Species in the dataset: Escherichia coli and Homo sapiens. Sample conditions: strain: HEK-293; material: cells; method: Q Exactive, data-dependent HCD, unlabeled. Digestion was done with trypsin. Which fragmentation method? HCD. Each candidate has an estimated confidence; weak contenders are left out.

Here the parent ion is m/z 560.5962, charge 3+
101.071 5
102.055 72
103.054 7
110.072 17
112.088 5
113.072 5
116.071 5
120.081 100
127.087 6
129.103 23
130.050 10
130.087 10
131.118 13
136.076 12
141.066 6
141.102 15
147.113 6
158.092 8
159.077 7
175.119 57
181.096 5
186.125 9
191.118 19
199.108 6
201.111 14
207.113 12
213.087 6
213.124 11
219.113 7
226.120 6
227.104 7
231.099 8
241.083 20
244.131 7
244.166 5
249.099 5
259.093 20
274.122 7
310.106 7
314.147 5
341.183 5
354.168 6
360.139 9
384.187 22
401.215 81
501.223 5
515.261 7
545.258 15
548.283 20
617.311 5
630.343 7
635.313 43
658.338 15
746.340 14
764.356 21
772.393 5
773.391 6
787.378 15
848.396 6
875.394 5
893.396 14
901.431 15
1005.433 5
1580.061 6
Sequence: KTEE(cam)LEEESFPER
Reliability: 0.70
Also possible: KTE(cam)ELEEESFPER 0.10; (cam)-KTEELEEESFPER 0.05; none of these 0.15
The doubt is over which residue is modified.
From protein: Thyroid hormone receptor-associated protein 3 (THRAP3, Q9Y2W1)
Neutral mass: 1678.767 Da
Ions assigned under the best match: 120.081 (imm. F); 401.215 (y3); 102.055 (imm. E); 175.119 (y1); 635.313 (y5); 384.187 (y3-NH3); 764.356 (y6); 259.093 (int(EE)); 548.283 (y4); 241.083 (int(EE-H2O)); 658.338 (b5); 787.378 (b6); 545.258 (b4); 201.111 (y3^2); 893.396 (y7); 746.340 (y6-H2O); 213.124 (b2-NH3); 158.092 (y1-NH3); 231.099 (int(TE)); 227.104 (int(PE)); 630.343 (a5); 199.108 (int(PE-CO)); 213.087 (int(TE-H2O)); 341.183 (b3-H2O); 617.311 (y5-H2O); 875.394 (y7-H2O); 112.088 (imm. R-NH3); 501.223 (int(LEEE))